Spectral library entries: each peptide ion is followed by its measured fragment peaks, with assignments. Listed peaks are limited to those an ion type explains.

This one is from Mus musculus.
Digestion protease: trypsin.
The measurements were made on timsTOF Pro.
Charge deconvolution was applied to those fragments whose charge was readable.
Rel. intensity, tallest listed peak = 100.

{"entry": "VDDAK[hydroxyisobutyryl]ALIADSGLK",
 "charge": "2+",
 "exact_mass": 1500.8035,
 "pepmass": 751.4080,
 "mz_values": [286.175,302.096,404.251,470.294,516.231,519.276,551.327,586.843,587.303,590.313,597.291,615.297,668.320,686.334,692.872,701.871,703.396,771.426,781.410,799.418,816.481,887.518,894.489,912.498,983.538,1101.646,1172.694,1287.707,1501.806],
 "intensity_values": [2,2,5,1,6,9,7,5,4,28,5,18,2,11,1,6,38,2,2,19,47,64,2,9,6,15,3,4,100],
 "label": ["AK[hydroxyisobutyryl] internal","DDA internal","y4","AK[hydroxyisobutyryl]AL internal","DDAK[hydroxyisobutyryl] internal","y5","y10²⁺","y11²⁺","a5","y6","b5-H2O","b5","b6-H2O","b6","y13-H2O²⁺","y13²⁺","y7","a7","b7-H2O","b7","y8","y9","b8-H2O","b8","b9","y10","y11","y12","precursor"]}
Match confidence: 0.90

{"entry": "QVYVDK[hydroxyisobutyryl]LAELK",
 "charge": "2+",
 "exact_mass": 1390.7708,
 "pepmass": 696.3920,
 "mz_values": [200.139,260.195,374.173,378.161,389.237,391.193,429.231,460.273,473.239,573.360,574.315,582.826,592.298,787.490,802.400,884.500,902.517,915.488,932.504,1001.585,1164.652,1391.770],
 "intensity_values": [5,4,7,4,12,18,5,10,22,21,4,21,8,27,19,4,100,7,4,42,86,79],
 "label": ["a2","y2","b3-NH3","YVD internal","y3","b3","VDK[hydroxyisobutyryl] internal","y4","b4-NH3","y5","y9-NH3²⁺","y9²⁺","YVDK[hydroxyisobutyryl] internal","y6","b6-NH3","y7-H2O","y7","b7-NH3","b7","y8","y9","precursor"]}
Match confidence: 0.90

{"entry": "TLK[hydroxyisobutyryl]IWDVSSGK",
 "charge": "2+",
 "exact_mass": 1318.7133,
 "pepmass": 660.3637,
 "mz_values": [378.203,429.270,441.309,542.352,592.295,778.376,843.457,891.459,942.536,943.533,1029.571,1087.598,1105.587,1319.715],
 "intensity_values": [5,10,2,8,9,19,1,35,1,1,1,1,36,100],
 "label": ["y4","b3","LK[hydroxyisobutyryl]I internal","b4","y6","y7","b6","y8","b7","b7+i","b8","y9-H2O","y9","precursor"]}
Match confidence: 0.90